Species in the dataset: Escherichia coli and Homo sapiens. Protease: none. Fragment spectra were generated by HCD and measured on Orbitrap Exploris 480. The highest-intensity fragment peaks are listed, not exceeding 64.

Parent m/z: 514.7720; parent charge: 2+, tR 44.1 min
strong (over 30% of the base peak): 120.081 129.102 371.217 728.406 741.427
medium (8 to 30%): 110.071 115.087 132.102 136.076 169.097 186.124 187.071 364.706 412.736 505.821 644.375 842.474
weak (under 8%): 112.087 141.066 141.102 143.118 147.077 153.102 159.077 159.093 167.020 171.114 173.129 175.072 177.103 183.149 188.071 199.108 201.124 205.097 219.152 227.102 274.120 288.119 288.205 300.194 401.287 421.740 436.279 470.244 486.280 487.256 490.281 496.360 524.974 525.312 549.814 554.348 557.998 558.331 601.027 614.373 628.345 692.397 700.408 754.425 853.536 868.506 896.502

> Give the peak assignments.
imm R-NH3	112.087
y1	132.102
a2	159.077
b2	187.071
b3	288.119
y2	288.205
y6++	371.217
y3	401.287
y7-H2O++	412.736
y7++	421.740
y8-H2O++	470.244
y5	644.375
y6	741.427
y7	842.474

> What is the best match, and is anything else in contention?
ADTPENLRL
Assignment confidence: confident, 99%

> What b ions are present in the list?
b2 and b3.

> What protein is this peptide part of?
LIM and SH3 domain protein 1 (LASP1, Q14847, Homo sapiens), residues 66 to 74.

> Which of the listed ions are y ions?
y1, y2, y3, y5, y6 and y7.